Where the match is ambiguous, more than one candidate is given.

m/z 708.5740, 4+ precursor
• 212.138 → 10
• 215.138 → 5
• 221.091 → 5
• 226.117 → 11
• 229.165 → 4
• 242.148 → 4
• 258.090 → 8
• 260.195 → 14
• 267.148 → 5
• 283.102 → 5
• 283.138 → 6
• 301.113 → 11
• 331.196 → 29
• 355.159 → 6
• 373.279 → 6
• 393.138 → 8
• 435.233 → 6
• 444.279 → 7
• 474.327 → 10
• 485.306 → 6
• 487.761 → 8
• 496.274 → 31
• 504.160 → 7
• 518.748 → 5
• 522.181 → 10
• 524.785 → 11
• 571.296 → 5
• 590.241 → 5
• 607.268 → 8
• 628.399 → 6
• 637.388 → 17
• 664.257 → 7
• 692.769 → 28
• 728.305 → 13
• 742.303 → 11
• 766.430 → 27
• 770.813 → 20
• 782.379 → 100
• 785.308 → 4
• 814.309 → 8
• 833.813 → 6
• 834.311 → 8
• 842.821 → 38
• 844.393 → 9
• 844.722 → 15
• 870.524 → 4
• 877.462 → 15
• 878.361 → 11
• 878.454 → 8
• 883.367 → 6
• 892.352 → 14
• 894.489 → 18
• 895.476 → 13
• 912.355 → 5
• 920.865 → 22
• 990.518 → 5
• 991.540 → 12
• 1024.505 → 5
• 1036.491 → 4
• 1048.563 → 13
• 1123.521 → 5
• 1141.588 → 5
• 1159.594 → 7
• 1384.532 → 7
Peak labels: y2 at 260.195 | y3 at 373.279 | y4 at 474.327 | y5 at 637.388 | y6 at 766.430 | y7 at 894.489 | y8 at 991.540 | y8²⁺ at 496.274 | y9 at 1048.563 | y9²⁺ at 524.785 | y22³⁺ at 844.393 | b3 at 301.113 | b14²⁺ at 814.309 | b15²⁺ at 842.821 | b16²⁺ at 892.352 | b17²⁺ at 920.865 | y7-NH3 at 877.462 | y8-NH3²⁺ at 487.761 | b3-H2O at 283.102 | b15-H2O²⁺ at 833.813 | b15-NH3²⁺ at 834.311 | b17-NH3²⁺ at 912.355 | int. TL at 215.138 | int. QP at 226.117 | int. PC[+57.0215] at 258.090 | int. GQP at 283.138 | int. PQE at 355.159 | y22³⁺ 13C at 844.722
Best match: DGQPC[+57.0215]MDHDRQTGEGVGPQEYTLIK (0.90)
Modified residues: carbamidomethylation on C5
Monoisotopic mass: 2830.2650 Da
Error: +0.7 ppm
Share of listed intensity explained: 48%
Cleavages seen: 11 of 24
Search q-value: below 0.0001
Residues whose order the peaks leave open: D1-Q3, P4-E14, I24-K25

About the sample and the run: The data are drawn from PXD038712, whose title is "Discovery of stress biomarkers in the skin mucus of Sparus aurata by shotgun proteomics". Organism of origin: Sparus aurata. Recorded for this sample: material: skin mucus; treatment: hypoxia. Proteins were digested with trypsin. Data were collected on Q Exactive.